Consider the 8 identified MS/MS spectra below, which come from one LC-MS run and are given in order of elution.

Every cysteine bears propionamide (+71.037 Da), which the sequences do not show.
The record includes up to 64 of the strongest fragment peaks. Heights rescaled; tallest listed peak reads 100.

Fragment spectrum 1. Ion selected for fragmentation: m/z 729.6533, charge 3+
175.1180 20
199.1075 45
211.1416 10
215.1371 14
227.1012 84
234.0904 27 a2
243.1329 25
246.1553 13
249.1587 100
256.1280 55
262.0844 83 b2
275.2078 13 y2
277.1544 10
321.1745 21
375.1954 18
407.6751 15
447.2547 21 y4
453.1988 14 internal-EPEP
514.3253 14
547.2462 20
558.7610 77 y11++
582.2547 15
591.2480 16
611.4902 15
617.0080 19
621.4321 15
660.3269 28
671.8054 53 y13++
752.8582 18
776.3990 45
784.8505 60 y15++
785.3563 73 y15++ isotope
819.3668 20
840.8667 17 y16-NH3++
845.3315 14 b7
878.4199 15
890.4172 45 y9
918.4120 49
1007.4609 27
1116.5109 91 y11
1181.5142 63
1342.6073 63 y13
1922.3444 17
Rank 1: SCVEEPEPEPEAAEGDGDKK (fairly confident)
Share of listed intensity explained: 44%
Stretches of unproven order: S1-C2, V3-E5, P6-E7, P8-E9, P10-E11, A12-D16, G17-D18

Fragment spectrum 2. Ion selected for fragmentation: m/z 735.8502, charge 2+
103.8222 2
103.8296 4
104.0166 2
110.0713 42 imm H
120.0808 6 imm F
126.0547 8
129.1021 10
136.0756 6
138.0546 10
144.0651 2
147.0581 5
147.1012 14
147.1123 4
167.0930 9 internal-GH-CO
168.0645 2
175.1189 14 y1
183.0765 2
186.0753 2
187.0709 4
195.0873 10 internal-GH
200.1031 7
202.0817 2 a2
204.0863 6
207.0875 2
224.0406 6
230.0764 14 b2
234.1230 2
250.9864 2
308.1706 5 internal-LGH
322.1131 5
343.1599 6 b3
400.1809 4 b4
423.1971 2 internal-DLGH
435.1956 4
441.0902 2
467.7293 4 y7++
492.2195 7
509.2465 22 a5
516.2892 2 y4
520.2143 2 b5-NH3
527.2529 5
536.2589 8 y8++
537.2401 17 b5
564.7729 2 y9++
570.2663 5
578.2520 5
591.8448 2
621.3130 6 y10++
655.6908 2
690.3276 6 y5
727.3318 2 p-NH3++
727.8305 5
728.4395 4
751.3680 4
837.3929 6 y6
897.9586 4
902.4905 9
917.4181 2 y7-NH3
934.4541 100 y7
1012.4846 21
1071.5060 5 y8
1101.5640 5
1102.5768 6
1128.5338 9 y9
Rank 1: NDLGHPFCNNLR (confident)
Share of listed intensity explained: 61%
Stretches of unproven order: N1-D2, N9-L11

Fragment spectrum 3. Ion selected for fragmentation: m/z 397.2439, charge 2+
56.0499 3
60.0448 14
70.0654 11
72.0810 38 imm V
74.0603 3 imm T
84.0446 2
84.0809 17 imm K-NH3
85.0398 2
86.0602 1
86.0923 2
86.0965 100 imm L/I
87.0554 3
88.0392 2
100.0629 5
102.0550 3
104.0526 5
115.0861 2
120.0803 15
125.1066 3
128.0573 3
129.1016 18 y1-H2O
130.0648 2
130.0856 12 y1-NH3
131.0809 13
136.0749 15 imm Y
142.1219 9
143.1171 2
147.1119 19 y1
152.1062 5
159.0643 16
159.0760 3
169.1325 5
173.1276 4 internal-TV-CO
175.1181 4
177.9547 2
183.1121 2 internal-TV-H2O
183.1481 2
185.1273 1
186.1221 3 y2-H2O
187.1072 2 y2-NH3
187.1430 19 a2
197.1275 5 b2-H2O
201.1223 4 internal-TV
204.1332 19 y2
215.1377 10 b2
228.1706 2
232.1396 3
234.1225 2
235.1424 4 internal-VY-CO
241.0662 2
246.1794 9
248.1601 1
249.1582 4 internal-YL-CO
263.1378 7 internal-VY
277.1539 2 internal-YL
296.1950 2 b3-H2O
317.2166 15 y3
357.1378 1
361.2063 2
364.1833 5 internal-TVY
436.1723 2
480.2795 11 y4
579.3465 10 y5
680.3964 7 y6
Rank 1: LTVYLGK (confident)
Share of listed intensity explained: 69%
Stretches of unproven order: none

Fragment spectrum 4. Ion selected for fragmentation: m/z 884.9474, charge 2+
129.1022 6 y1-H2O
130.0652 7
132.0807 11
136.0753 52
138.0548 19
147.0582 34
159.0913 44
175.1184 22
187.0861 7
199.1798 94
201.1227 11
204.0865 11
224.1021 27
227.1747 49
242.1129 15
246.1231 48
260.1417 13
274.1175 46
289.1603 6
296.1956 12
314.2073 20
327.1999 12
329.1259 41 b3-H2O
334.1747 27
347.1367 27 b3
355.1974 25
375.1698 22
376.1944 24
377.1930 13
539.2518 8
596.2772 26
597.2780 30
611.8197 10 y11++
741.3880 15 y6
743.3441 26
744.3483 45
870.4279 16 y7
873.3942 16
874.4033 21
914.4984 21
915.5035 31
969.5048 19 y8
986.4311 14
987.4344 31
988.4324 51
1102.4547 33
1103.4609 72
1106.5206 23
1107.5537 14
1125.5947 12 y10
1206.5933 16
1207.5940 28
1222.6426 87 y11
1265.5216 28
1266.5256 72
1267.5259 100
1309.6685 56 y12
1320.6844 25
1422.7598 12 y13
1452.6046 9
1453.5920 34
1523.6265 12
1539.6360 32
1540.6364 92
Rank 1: ATCISPGVVETQFAFK (fairly confident)
Share of listed intensity explained: 16%
Stretches of unproven order: A1-C3, G7-V8, T11-K16

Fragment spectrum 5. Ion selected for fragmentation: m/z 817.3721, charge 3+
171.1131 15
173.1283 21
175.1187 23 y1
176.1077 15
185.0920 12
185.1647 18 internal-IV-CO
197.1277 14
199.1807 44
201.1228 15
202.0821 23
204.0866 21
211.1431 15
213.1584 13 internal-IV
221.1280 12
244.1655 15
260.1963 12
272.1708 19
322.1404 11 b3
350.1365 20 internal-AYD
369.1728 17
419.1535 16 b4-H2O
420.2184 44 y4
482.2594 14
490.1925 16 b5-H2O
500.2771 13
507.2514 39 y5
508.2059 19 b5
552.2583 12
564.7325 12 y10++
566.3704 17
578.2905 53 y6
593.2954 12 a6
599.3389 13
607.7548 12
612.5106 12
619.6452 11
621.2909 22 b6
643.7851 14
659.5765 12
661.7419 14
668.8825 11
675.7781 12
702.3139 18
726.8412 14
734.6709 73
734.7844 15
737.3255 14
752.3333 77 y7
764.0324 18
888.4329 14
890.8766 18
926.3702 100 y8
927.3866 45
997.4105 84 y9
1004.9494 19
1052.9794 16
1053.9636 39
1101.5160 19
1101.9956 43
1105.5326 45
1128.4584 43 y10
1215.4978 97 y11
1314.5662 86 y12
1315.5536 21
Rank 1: SAYDALP[Oxidation]STTIVSMACCASGSTR (fairly confident)
Share of listed intensity explained: 48%
Stretches of unproven order: S1-Y3, D4-A5, P7-I11, G20-T22

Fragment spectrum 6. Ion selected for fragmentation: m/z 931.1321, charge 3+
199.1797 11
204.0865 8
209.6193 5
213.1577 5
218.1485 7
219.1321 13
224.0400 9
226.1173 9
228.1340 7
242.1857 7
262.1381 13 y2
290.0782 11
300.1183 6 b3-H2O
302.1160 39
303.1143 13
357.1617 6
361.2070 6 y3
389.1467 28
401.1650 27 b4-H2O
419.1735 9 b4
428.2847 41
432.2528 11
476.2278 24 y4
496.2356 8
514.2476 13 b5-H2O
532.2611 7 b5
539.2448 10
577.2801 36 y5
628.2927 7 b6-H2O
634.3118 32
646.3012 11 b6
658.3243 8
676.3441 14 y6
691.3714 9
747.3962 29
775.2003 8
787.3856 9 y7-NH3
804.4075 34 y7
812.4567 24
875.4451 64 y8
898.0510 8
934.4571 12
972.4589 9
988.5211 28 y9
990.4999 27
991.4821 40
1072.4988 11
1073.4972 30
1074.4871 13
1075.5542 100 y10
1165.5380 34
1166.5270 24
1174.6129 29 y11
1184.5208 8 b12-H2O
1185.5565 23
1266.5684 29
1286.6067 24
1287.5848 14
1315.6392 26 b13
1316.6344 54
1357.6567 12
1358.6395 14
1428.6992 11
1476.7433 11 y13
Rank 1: TSETINPTDGSVICQVSLAQVTDVDK (fairly confident)
Share of listed intensity explained: 39%
Stretches of unproven order: T1-T4, P7-I13, C14-Q15, D25-K26

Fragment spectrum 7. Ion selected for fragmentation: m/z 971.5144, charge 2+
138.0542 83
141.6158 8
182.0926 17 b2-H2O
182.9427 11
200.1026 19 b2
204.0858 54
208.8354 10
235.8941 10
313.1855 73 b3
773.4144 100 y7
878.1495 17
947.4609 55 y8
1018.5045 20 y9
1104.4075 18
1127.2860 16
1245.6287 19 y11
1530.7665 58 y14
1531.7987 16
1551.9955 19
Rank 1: QAIVGDINIACPGMLDLK (fairly confident)
Share of listed intensity explained: 58%
Stretches of unproven order: Q1-A2, G5-I7, N8-I9, P12-K18

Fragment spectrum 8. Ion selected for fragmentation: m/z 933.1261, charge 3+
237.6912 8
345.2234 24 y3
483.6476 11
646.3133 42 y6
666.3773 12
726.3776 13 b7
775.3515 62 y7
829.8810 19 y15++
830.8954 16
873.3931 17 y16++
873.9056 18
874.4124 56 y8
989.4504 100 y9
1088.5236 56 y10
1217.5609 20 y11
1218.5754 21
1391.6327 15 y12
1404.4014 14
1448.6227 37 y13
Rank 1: ASEDPLLNLVSPLGCEVDVEEGDLGR (fairly confident)
Share of listed intensity explained: 82%
Stretches of unproven order: A1-L7, N8-V10, P12-L13, E21-D23, L24-R26

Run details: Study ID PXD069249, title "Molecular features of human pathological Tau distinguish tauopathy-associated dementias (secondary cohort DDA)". The sample under study is from Homo sapiens. Brain homogenised, sarkosyl-insoluble fraction isolated, FASP digestion with trypsin, C18 desalting; nanoLC (120 min gradient, C18) on Q Exactive, label-free DDA with HCD. Sample details: material: brain tissue, Brodmann area 39; extract: sarkosyl-insoluble fraction; clinical group: Pick's disease. enzyme=trypsin. Spectra were recorded on Q Exactive HF using HCD fragmentation.